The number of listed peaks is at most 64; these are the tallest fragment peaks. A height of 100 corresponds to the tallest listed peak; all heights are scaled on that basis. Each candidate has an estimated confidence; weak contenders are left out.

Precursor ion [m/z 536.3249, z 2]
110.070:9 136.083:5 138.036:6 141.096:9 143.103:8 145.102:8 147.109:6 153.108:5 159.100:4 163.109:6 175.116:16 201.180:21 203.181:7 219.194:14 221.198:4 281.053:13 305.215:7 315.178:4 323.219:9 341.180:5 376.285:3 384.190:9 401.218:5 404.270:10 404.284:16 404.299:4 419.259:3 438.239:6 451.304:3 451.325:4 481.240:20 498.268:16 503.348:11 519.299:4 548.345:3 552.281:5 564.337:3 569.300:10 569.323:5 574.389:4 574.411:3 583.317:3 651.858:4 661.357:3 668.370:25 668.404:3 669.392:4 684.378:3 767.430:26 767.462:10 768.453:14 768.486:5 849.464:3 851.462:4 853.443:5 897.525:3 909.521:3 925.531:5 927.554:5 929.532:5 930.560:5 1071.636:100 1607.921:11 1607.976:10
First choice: [+304.2054]-VVAPPER [very high, 99%]
PTMs: an iTRAQ 8-plex tag on the N-terminus
Calculated mass: 1070.6391 Da
Error: -3.6 ppm
Bonds covered: 6 of 6
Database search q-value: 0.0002
Neutral mass: 1070.635 Da
Residues whose order the peaks leave open: none
Explained peaks: 175.116 -> y1, 401.218 -> y3, 498.268 -> y4, 569.300 -> y5, 668.370 -> y6, 404.284 -> b1, 503.348 -> b2, 574.389 -> b3, 768.486 -> b5, 897.525 -> b6, 384.190 -> y3-NH3, 481.240 -> y4-NH3, 552.281 -> y5-NH3, 376.285 -> a1, 1071.636 -> precursor

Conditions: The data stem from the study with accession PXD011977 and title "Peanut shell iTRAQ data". The biological source of the sample is Arachis hypogaea. Digestion was done with trypsin. Spectra from TripleTOF 5600.